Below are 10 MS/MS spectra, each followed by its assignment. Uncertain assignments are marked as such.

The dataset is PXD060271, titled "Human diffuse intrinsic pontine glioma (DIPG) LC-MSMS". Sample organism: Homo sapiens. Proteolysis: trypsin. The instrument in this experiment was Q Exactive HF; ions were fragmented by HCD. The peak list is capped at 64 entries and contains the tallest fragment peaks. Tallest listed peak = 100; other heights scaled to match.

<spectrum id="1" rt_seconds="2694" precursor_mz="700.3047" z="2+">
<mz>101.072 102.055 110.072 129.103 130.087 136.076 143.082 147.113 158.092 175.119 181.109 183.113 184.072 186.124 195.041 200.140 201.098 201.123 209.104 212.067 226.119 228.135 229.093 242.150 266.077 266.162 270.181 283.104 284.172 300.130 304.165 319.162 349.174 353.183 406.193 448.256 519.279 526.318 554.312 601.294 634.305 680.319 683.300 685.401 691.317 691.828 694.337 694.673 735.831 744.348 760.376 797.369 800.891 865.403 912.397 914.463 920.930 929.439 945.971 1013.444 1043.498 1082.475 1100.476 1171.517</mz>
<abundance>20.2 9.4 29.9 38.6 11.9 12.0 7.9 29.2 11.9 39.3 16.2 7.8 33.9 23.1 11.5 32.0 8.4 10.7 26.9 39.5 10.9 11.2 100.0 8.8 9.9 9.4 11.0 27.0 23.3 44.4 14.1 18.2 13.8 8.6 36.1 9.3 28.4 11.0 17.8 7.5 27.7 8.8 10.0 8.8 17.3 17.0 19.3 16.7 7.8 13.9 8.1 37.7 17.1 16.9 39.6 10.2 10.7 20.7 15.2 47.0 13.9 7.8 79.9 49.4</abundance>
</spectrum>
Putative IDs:
* NNASTDYDLSD[+57.0215]K	0.75
Assigned peaks: 129.103: y1-H2O, 130.087: y1-NH3, 136.076: imm(Y), 147.113: y1, 183.113: internal LS-H2O, 201.098: a2, 201.123: internal LS, 212.067: b2-NH3, 229.093: b2, 283.104: b3-NH3, 300.130: b3, 319.162: y2, 406.193: y3, 519.279: y4, 634.305: y5, 797.369: y6, 912.397: y7, 1013.444: y8, 1082.475: y9-H2O, 1100.476: y9, 1171.517: y10

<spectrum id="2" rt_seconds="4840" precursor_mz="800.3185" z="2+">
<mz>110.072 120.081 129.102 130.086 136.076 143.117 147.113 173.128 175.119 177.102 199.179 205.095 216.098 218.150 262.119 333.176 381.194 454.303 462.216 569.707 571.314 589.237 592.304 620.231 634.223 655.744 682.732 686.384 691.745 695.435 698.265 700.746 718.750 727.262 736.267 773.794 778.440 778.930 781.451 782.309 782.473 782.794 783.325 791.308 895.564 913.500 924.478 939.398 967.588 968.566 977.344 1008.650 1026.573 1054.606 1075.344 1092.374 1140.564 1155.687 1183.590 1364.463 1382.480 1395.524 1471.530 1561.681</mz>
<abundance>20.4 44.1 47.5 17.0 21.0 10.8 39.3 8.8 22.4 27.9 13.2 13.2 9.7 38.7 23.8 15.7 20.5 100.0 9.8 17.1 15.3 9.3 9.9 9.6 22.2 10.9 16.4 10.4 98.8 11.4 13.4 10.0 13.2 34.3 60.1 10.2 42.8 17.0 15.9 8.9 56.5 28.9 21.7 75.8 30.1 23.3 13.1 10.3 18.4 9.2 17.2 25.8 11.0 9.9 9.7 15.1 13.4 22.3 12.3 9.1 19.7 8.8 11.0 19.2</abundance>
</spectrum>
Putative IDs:
* GFGFVDFNSEEDAK plus a calcium ion in place of two protons (+37.947 Da), site not determined	0.90
Assigned peaks: 120.081: imm(F), 129.102: y1-H2O, 130.086: y1-NH3, 147.113: y1, 177.102: a2, 205.095: b2, 218.150: y2, 262.119: b3, 333.176: y3, 462.216: y4, 698.265: y12^2+, 791.308: p-H2O^2+, 939.398: y8, 1075.344: y9-NH3, 1092.374: y9, 1364.463: b12-H2O, 1382.480: b12, 1395.524: y12

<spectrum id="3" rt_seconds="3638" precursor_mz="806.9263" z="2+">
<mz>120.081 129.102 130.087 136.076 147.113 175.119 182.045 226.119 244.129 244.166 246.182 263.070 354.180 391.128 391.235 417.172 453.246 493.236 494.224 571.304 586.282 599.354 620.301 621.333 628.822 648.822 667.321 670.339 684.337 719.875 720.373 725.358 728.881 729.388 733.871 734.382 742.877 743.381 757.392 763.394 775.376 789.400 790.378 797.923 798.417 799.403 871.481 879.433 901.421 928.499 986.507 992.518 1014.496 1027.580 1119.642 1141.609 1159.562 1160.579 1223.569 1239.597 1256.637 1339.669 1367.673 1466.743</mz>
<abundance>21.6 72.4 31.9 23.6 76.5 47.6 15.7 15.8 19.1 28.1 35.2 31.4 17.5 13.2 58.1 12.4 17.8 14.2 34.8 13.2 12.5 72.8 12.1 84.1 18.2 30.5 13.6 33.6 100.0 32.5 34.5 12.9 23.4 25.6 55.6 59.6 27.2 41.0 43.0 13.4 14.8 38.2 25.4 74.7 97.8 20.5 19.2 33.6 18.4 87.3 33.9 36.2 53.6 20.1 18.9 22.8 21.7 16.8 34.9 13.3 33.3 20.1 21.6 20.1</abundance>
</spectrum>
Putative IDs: no reliable match

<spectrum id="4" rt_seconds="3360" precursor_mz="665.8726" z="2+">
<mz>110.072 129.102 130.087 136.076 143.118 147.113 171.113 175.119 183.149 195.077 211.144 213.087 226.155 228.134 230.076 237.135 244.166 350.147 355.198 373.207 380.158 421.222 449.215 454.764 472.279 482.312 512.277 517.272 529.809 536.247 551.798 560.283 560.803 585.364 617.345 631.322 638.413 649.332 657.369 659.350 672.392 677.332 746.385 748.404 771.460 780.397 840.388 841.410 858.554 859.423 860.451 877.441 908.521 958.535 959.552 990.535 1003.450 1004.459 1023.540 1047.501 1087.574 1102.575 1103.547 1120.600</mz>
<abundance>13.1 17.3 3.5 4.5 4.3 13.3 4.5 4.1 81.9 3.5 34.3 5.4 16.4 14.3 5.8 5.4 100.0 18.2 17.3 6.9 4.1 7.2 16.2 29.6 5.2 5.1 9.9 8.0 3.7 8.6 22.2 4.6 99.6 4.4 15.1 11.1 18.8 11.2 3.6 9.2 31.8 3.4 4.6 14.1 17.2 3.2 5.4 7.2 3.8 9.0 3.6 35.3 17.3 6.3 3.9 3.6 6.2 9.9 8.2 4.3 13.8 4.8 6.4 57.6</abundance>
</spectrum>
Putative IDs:
* PLPDHVSIVEPK	0.99
Assigned peaks: 110.072: imm(H), 129.102: y1-H2O, 130.087: y1-NH3, 147.113: y1, 183.149: a2, 211.144: b2, 213.087: internal PD, 226.155: y2-H2O, 237.135: internal HV, 244.166: y2, 350.147: internal PDH, 355.198: y3-H2O, 373.207: y3, 449.215: internal PDHV, 454.764: y8^2+, 472.279: y4, 512.277: y9^2+, 536.247: internal PDHVS, 551.798: y10-H2O^2+, 560.283: b5, 560.803: y10^2+, 585.364: y5, 617.345: y11^2+, 649.332: internal PDHVSI, 659.350: b6, 672.392: y6, 746.385: b7, 771.460: y7, 908.521: y8, 958.535: b9, 1023.540: y9, 1087.574: b10, 1120.600: y10

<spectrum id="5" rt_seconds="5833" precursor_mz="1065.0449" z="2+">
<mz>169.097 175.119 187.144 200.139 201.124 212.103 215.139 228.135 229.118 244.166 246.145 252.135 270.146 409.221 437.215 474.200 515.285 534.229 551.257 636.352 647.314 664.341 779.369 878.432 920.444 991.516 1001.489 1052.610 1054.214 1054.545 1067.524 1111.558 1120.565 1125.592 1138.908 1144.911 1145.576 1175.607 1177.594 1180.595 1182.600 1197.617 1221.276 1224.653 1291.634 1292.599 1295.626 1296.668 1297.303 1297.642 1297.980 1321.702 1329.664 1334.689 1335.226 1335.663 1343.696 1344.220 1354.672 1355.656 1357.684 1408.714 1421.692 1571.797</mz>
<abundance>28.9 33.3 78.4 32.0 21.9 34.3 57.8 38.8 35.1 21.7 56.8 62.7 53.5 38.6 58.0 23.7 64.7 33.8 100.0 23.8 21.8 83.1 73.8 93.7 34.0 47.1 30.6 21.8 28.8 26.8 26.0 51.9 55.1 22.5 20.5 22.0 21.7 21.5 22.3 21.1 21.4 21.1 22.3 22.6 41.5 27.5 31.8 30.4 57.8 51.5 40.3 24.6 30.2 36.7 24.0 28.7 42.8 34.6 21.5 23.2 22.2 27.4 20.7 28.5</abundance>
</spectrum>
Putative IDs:
* NLSLEYLDLFGNTFEQPK picked at isotope +1	0.85
Assigned peaks: 200.139: a2, 228.135: b2, 244.166: y2, 920.444: y8, 1067.524: y9, 1180.595: y10, 1295.626: y11, 1408.714: y12, 1571.797: y13

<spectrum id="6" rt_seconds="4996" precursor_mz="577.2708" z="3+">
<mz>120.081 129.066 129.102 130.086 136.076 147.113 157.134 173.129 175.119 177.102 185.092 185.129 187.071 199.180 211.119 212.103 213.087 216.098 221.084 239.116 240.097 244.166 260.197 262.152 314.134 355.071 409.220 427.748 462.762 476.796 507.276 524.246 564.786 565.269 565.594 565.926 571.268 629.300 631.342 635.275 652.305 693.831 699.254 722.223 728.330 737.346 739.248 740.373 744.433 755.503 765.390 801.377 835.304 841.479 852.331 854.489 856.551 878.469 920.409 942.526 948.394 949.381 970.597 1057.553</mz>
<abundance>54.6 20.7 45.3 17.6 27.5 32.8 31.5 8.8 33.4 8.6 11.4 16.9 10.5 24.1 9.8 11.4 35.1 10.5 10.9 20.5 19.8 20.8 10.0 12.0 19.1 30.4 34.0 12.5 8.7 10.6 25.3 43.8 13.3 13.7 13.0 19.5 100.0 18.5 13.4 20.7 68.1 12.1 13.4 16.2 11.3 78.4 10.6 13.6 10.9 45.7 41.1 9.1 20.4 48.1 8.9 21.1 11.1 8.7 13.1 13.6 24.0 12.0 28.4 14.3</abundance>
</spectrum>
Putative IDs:
* QQSEEDLLLQDFSR plus a sodium ion in place of a proton (+21.982 Da), site not determined	0.90
Assigned peaks: 120.081: imm(F), 175.119: y1, 216.098: internal QS, 239.116: b2-H2O, 240.097: b2-NH3, 262.152: y2, 409.220: y3, 524.246: y4, 564.786: y9^2+, 571.268: p-H2O^3+, 635.275: y5-NH3, 652.305: y5, 693.831: y11^2+, 722.223: b6-NH3, 737.346: y12^2+, 739.248: b6, 765.390: y6, 801.377: y13^2+, 835.304: b7-NH3, 852.331: b7, 878.469: y7, 948.394: b8-NH3

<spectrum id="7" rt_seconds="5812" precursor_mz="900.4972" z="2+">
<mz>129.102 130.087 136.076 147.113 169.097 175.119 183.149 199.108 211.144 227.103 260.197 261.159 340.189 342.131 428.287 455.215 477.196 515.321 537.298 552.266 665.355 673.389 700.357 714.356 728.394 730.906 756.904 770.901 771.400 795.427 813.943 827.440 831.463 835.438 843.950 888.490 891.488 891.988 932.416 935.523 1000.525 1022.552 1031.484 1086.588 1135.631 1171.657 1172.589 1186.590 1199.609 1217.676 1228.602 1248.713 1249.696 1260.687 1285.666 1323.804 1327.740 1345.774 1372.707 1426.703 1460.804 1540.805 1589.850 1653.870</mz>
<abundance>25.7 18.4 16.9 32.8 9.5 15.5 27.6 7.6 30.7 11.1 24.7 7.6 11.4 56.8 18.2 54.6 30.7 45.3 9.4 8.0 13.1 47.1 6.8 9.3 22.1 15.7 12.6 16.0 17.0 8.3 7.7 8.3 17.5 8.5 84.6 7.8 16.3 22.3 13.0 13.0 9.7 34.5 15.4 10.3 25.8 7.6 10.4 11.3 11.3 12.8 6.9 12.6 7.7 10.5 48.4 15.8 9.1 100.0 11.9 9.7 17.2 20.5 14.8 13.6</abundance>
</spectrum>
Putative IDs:
* LPEDPLLSGLLDSPALK plus a sodium ion in place of a proton (+21.982 Da), site not determined	0.90
Assigned peaks: 129.102: y1-H2O, 130.087: y1-NH3, 147.113: y1, 169.097: internal PA, 183.149: a2, 199.108: internal PE-CO, 211.144: b2, 227.103: internal PE, 260.197: y2, 340.189: b3, 342.131: internal PED, 428.287: y4, 455.215: b4, 515.321: y5, 552.266: b5, 665.355: b6, 673.389: y13^2+, 730.906: y14^2+, 795.427: y15^2+, 835.438: y16-NH3^2+, 843.950: y16^2+, 891.488: p-H2O^2+, 891.988: p-NH3^2+, 935.523: y9, 1022.552: y10, 1135.631: y11, 1248.713: y12, 1285.666: b12, 1345.774: y13, 1372.707: b13, 1460.804: y14, 1540.805: b15, 1589.850: y15, 1653.870: b16

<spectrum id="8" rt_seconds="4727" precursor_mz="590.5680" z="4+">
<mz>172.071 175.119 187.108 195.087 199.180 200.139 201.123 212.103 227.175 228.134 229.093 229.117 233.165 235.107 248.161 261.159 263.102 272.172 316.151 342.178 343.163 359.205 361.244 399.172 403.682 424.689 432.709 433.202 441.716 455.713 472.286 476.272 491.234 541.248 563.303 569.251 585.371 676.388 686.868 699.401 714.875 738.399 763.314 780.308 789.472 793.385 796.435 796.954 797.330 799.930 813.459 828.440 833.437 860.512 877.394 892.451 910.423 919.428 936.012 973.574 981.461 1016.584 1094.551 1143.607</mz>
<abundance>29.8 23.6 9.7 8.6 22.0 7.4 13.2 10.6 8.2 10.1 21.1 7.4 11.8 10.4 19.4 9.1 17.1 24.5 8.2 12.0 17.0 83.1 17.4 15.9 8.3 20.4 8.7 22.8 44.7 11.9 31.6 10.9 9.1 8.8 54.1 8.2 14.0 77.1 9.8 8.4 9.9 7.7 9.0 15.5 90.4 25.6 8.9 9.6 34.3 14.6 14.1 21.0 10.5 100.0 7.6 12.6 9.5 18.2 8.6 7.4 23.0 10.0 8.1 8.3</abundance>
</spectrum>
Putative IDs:
* FDVQLKDLEKW[+15.9949]QNNLLPSR	0.35
Assigned peaks: 175.119: y1, 228.134: y4-NH3^2+, 235.107: a2, 263.102: b2, 342.178: y3-NH3, 343.163: internal DVQ, 359.205: y3, 472.286: y4, 585.371: y5, 796.435: y7-NH3, 813.459: y7

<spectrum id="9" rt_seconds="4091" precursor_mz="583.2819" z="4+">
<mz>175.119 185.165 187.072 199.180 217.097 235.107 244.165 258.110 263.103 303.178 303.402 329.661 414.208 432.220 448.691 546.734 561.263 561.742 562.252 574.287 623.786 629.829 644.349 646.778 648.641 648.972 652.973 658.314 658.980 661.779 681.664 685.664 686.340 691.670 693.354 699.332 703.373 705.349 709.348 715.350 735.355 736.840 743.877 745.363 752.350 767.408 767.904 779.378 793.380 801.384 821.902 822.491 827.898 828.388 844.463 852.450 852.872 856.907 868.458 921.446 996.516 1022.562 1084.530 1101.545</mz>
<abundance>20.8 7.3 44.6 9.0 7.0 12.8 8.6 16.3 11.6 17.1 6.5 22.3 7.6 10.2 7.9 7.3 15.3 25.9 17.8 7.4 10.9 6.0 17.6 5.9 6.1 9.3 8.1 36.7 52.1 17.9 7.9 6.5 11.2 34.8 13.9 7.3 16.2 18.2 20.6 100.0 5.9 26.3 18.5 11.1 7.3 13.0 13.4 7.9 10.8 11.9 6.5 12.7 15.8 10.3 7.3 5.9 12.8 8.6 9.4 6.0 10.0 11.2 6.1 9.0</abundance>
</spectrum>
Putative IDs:
* GEAVLRPGLDAEPELSPEEQR with a potassium ion in place of a proton (+37.956 Da); the site is not settled	0.90
Assigned peaks: 175.119: y1, 187.072: b2, 258.110: b3, 303.178: y2, 329.661: y5^2+, 414.208: y3-H2O, 432.220: y3, 561.263: y4, 623.786: b12^2+, 658.314: y5, 661.779: y11^2+, 691.670: y18^3+, 715.350: y19^3+, 736.840: b14^2+, 793.380: b15^2+, 827.898: b16-H2O^2+, 828.388: b16-NH3^2+, 852.872: y15^2+, 1084.530: y9

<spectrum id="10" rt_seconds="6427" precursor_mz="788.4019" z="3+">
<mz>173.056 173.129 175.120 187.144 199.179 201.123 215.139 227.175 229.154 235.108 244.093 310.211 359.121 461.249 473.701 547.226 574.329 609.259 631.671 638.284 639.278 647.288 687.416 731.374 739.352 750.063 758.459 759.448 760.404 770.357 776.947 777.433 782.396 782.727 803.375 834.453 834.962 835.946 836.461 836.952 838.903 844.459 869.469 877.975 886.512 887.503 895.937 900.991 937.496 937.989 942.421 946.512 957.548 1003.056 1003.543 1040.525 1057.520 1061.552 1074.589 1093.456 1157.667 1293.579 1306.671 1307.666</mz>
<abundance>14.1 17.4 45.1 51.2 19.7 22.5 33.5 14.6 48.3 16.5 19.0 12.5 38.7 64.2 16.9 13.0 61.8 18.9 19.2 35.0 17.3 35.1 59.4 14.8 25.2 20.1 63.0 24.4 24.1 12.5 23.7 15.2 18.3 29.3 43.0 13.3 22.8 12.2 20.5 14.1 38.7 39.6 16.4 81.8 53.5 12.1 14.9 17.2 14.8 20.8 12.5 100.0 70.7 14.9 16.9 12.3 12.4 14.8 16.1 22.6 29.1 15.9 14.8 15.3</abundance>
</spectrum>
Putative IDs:
* DGADIHSDLFISIAQALLGGTAR, carrying a sodium ion in place of a proton (+21.982 Da) at an undetermined site	0.90
Assigned peaks: 173.056: b2, 173.129: internal IS-CO, 175.120: y1, 199.179: internal LL-CO, 201.123: internal IS, 227.175: internal LL, 244.093: b3, 359.121: b4, 461.249: y5, 473.701: b9^2+, 547.226: b10^2+, 574.329: y6, 609.259: b6, 638.284: b12-H2O^2+, 647.288: b12^2+, 687.416: y7, 739.352: b14^2+, 750.063: y22^3+, 758.459: y8, 782.396: p-H2O^3+, 782.727: p-NH3^3+, 803.375: b15^2+, 834.453: y16^2+, 834.962: y16^2+ isotope, 838.903: b16^2+, 869.469: y9-NH3, 877.975: y17^2+, 886.512: y9, 937.496: y18-H2O^2+, 937.989: y18-NH3^2+, 946.512: y18^2+, 957.548: y10, 1003.056: y19^2+, 1093.456: b10, 1157.667: y12, 1293.579: b12